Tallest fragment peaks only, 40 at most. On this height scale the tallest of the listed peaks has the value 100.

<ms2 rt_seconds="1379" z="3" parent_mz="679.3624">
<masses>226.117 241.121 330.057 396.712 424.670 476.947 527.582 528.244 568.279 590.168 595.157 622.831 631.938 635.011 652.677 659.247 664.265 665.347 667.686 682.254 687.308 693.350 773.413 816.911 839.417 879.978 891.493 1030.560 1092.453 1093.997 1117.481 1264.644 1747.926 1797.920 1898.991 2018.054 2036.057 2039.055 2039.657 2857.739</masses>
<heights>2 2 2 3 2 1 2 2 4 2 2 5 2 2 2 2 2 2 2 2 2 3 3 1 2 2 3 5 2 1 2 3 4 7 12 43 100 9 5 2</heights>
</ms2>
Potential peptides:
1. HTIFGHVVDEKGQEVVNK, very likely, 90%
Elemental formula: C90H142N26O28 | Theoretical neutral mass: 2035.0487 Da | Precursor error: +8.2 ppm | Intensity explained: 57% | Bond coverage: 8 of 17 | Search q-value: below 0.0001
Peak identities:
- b7 2+, 396.712
- b10 2+, 568.279
- y11 2+, 622.831
- b6, 693.350
- y7, 773.413
- b8, 891.493
- y9, 1030.560
- y16, 1797.920
- y17, 1898.991
- p, 2036.057

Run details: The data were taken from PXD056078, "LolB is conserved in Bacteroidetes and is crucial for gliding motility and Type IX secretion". Taxon: Flavobacterium johnsoniae. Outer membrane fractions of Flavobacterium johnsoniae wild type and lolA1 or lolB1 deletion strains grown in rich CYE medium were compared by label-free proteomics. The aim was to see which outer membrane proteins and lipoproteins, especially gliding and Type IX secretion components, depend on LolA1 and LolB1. Proteins were cut into peptides with trypsin. The data come from timsTOF Pro.